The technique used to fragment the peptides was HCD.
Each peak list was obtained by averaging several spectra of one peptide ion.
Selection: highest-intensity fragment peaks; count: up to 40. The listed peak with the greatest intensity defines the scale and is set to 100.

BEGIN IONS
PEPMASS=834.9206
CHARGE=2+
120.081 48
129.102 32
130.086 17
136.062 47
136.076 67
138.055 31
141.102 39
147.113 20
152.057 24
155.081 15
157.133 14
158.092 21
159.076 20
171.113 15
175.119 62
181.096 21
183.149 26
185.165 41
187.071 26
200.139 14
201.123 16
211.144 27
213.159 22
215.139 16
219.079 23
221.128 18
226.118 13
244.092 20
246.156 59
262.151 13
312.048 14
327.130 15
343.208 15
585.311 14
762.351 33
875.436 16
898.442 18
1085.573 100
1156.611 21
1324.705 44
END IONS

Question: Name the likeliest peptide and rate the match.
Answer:
  ADGTPAAPLISWQDAR: confident

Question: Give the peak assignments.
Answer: y1 = 175.119; y2 = 246.156; y6 = 762.351; y7 = 875.436; y9 = 1085.573; y10 = 1156.611; y12 = 1324.705; b2 = 187.071; b3 = 244.092; y1-NH3 = 158.092; b4-H2O = 327.130; a2 = 159.076

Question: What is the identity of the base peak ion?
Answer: The ion y9 gives the peak at m/z 1085.573; it corresponds to the last 9 residues (PLISWQDAR), charge 1+.

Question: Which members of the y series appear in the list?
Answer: y1, y2, y6, y7, y9, y10 and y12.